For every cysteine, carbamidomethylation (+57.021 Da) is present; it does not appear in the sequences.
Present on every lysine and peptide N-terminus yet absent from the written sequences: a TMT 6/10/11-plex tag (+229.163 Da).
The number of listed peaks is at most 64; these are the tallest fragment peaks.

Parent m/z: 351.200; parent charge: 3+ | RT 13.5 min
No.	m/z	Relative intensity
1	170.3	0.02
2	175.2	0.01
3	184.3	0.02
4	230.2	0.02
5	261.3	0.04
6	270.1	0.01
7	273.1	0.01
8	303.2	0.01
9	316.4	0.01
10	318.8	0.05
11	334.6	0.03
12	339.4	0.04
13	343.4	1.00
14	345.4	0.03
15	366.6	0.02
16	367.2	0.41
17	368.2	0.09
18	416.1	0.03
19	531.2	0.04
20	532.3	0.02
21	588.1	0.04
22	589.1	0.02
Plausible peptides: {"HPGDLQR": "99%"}
PTMs: only the fixed ones
Monoisotopic mass: 1050.5773 Da
Intensity explained: 89%
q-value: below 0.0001
Protein: Amyloid-beta A4 precursor protein-binding family A member 2 (Apba2, P98084)
Residues: 293-299
Precursor neutral mass: 1050.578 Da
Residues whose order the peaks leave open: L5-R7
Assignments: 261.3 = b3(2+), 318.8 = b4(2+), 343.4 = y6(2+), 345.4 = p-H2O(3+), 367.2 = b1, 368.2 = b1 M+1, 416.1 = y3, 531.2 = y4, 532.3 = y4 M+1, 588.1 = y5, 589.1 = y5 M+1

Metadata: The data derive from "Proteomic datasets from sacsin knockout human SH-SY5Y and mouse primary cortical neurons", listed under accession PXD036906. Origin (species): Mus musculus. Protease: trypsin. The peptide ions were fragmented by CID. Fragments were measured at unit resolution, so match them within 0.5 m/z.